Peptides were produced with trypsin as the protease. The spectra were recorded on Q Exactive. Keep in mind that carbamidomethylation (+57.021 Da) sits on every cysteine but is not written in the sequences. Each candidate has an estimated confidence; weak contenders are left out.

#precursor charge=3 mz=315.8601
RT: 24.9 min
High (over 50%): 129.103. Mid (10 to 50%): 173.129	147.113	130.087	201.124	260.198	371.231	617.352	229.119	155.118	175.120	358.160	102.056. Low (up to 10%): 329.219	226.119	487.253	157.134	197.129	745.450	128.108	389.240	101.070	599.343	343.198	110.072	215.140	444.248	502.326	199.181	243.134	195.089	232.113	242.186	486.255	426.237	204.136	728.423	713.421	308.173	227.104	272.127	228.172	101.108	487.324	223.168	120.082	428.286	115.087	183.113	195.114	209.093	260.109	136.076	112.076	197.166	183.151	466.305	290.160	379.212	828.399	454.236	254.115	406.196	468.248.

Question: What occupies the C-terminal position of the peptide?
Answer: The residue is lysine (K).

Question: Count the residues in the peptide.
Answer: 8 residues long.

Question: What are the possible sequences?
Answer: TVKDIELK, very high, 99%

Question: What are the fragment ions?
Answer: 129.103 [y1-H2O]; 173.129 [a2]; 147.113 [y1]; 130.087 [y1-NH3]; 201.124 [b2]; 260.198 [y2]; 371.231 [y3-H2O]; 617.352 [y5]; 229.119 [int. DI]; 358.160 [int. DIE]; 102.056 [imm. E]; 329.219 [b3]; 745.450 [y6]; 389.240 [y3]; 599.343 [y5-H2O]; 343.198 [int. VKD]; 215.140 [int. IE-CO]; 444.248 [b4]; 502.326 [y4]; 243.134 [int. IE]; 242.186 [y2-H2O]; 486.255 [int. KDIE]; 426.237 [b4-H2O]; 728.423 [y6-NH3]; 228.172 [int. VK]; 101.108 [imm. K]; 183.113 [b2-H2O]

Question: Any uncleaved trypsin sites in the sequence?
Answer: 1: after K3.